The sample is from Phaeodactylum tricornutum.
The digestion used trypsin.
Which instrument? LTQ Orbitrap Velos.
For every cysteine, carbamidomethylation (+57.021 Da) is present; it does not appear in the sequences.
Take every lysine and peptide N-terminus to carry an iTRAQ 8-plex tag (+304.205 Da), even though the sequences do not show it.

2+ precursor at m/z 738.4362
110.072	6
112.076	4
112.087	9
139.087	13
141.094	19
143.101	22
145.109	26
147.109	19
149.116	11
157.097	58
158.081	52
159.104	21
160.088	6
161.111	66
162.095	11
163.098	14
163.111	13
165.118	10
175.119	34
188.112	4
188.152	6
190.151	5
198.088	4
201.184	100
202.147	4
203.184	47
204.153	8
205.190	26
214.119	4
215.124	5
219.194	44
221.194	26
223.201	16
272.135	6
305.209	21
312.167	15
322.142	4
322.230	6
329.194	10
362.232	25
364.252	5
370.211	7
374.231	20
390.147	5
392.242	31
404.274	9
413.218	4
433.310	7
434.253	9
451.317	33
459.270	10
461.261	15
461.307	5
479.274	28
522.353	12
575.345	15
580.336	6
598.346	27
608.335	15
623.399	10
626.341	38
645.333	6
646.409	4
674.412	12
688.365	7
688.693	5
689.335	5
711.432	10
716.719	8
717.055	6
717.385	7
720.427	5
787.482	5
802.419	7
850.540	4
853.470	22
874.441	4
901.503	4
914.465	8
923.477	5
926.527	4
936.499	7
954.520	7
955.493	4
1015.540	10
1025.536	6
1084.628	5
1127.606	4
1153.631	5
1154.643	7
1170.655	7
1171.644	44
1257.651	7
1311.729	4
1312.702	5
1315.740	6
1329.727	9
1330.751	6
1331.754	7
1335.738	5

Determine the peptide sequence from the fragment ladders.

Precursor (2+) at m/z 738.4362: neutral mass 1474.858 Da.

y-ion series, C-terminus onward, starting at 19.018 (water plus a proton):
y1 451.317: +432.299 = K(+304.21)
y2 522.353: +71.036 = A
y3 623.399: +101.046 = T
y5 850.540: +227.141 = a gap that may be A + R, or L/I + N, or Q + V (this step gives no order)
y7 1084.628: +234.088 = a gap that may be A + Y, or F + S (this step gives no order)
Mass difference, last y ion to MH+: 391.24 = S with the terminal +304.21

b series, N-terminal residue first, counted from a proton (1.007):
b1 392.242: +391.235 = S with the terminal +304.21
b2 479.274: +87.032 = S
b3 626.341: +147.067 = F
b5 853.470: +227.129 = a gap that may be A + R, or L/I + N, or Q + V (this step gives no order)
b6 954.520: +101.050 = T
Taking water and the last b ion from MH+ leaves 503.33 = a gap that may be A + K(+304.21) (this step gives no order)

The steps fix SSF{227.129}TAK, where a mass stands for residues that they leave open.

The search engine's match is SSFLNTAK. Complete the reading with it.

LN accounts for the 227.129 gap (calc. 227.127).
Its calculated mass is 1474.861 Da, and the precursor gives 1474.858.

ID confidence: 98%
Fragment ions:
- y1, 451.317
- y2, 522.353
- y3, 623.399
- y5, 850.540
- y7, 1084.628
- b1, 392.242
- b2, 479.274
- b3, 626.341
- b5, 853.470
- b6, 954.520
- y4-NH3, 720.427
- b2-H2O, 461.261
- b3-H2O, 608.335
- b6-H2O, 936.499
- a1, 364.252
- a3, 598.346
- a6, 926.527
- cleaved tag, 305.209